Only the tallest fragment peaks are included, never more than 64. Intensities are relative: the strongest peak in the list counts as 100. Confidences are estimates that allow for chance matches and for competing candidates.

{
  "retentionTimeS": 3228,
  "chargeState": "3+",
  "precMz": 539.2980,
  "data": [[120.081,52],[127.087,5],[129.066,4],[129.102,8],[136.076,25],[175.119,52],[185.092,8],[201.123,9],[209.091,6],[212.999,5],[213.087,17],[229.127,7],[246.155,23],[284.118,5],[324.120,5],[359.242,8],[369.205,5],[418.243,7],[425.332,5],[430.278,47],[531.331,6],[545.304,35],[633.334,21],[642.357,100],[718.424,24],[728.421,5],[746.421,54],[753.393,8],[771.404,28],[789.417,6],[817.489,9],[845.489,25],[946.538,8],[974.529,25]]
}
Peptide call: FLRESIVEPDAIAR - 99%
Modifications: none; Formula: C72H118N20O22; Mass error: -0.5 ppm; Matched intensity: 85%; Cleavages seen: 9 of 13; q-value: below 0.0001
Peak labels: [(120.081, "imm F"), (175.119, "y1"), (185.092, "int(PD-CO)"), (201.123, "int(SI)"), (213.087, "int(PD)"), (229.127, "y2-NH3"), (246.155, "y2"), (359.242, "y3"), (430.278, "y4"), (545.304, "y5"), (633.334, "b5"), (642.357, "y6"), (718.424, "a6"), (746.421, "b6"), (753.393, "y7-H2O"), (771.404, "y7"), (817.489, "a7"), (845.489, "b7"), (946.538, "a8"), (974.529, "b8")]

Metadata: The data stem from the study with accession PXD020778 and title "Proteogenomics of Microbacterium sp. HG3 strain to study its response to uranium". Taxonomy: Microbacterium sp. Sample conditions: strain: HG3. The proteins were cleaved with trypsin. Analysis was carried out on Q Exactive HF.